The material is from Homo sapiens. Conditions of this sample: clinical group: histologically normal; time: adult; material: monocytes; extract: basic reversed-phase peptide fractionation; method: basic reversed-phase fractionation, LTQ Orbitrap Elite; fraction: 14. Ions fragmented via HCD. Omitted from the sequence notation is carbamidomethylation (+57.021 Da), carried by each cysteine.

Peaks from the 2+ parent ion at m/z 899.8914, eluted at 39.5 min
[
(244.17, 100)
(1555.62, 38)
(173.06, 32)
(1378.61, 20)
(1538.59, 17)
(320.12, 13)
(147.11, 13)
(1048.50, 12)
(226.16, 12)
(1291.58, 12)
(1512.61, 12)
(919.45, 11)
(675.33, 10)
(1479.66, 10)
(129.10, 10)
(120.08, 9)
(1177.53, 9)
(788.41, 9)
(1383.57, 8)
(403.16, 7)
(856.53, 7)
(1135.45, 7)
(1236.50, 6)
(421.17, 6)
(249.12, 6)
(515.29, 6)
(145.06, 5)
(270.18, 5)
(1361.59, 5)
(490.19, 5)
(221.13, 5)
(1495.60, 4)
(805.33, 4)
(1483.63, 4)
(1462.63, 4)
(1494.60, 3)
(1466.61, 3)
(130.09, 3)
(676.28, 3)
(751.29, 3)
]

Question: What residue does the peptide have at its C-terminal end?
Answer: K (lysine).

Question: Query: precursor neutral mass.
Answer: Subtract 1.00728 from the m/z and multiply the result by 2: 1797.768 Da.

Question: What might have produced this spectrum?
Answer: (+43.01)-EFTSNEEMLCRDPK
Estimated confidence: 99%

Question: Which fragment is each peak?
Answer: 147.11 is y(1), 244.17 is y(2), 515.29 is y(4), 675.33 is y(5), 788.41 is y(6), 919.45 is y(7), 1048.50 is y(8), 1177.53 is y(9), 1291.58 is y(10), 1378.61 is y(11), 1479.66 is y(12), 173.06 is b(1), 320.12 is b(2), 421.17 is b(3), 751.29 is b(6), 1555.62 is b(12), 129.10 is y(1)-H2O, 130.09 is y(1)-NH3, 226.16 is y(2)-H2O, 1361.59 is y(11)-NH3, 1462.63 is y(12)-NH3, 403.16 is b(3)-H2O, 490.19 is b(4)-H2O, 1538.59 is b(12)-NH3, 145.06 is a(1), 221.13 is int FT-CO, 249.12 is int FT, 120.08 is imm F

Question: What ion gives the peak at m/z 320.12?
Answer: The signal at m/z 320.12 is annotated b(2): the first 2 residues (EF), charge 1+.